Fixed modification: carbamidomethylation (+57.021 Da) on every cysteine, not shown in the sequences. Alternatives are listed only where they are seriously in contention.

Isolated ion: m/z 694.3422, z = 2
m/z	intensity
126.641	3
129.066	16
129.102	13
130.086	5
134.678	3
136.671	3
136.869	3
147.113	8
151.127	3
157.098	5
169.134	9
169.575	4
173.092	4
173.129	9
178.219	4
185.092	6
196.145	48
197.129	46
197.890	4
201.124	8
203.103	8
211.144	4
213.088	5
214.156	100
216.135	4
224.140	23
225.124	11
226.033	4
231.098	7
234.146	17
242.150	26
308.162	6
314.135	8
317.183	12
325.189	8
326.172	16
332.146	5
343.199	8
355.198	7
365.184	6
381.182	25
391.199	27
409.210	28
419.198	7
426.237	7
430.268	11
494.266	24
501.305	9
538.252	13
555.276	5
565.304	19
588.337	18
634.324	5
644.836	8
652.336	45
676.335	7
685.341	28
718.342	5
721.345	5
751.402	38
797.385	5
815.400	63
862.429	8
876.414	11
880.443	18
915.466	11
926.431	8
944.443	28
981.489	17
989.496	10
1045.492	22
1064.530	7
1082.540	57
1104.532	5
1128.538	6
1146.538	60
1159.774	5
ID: QITTEYSALM[+15.9949]SK
Assignment confidence: 99%
Lower-ranked matches: n/a
Chemical formula: C59H98N14O22S
Mass error: -0.2 ppm
Intensity explained: 72%
Bonds covered: 10 of 11
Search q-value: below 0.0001
Protein match: 4-hydroxyphenylpyruvate dioxygenase (Fjoh_0729, A5FM06)
Residues: 220-231
Neutral mass: 1386.670 Da
Order not fixed by the main ion series: Q1-I2
Labelled peaks:
129.102 → y1-H2O
130.086 → y1-NH3
147.113 → y1
185.092 → internal TT-H2O
203.103 → internal TT
213.088 → internal TE-H2O
214.156 → a2
216.135 → y2-H2O
224.140 → b2-H2O
225.124 → b2-NH3
231.098 → internal TE
234.146 → y2
242.150 → b2
314.135 → internal TTE-H2O
317.183 → y3-CH4SO
325.189 → b3-H2O
326.172 → b3-NH3
332.146 → internal TTE
343.199 → b3
381.182 → y3
419.198 → internal SALM[+15.9949]
426.237 → b4-H2O
430.268 → y4-CH4SO
494.266 → y4
501.305 → y5-CH4SO
555.276 → b5-H2O
565.304 → y5
588.337 → y6-CH4SO
634.324 → y6-H2O
652.336 → y6
685.341 → precursor-H2O²⁺
718.342 → b6-H2O
751.402 → y7-CH4SO
797.385 → y7-H2O
815.400 → y7
876.414 → b8-H2O
880.443 → y8-CH4SO
926.431 → y8-H2O
944.443 → y8
981.489 → y9-CH4SO
989.496 → b9-H2O
1045.492 → y9
1082.540 → y10-CH4SO
1128.538 → y10-H2O
1146.538 → y10

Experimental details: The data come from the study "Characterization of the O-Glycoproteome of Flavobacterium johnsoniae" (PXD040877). This sample is of Flavobacterium johnsoniae UW101 origin. The sample: strain: UW101; extract: SDS-PAGE gel bands, trypsin digest. Digested with trypsin. Instrument | Orbitrap Fusion Lumos.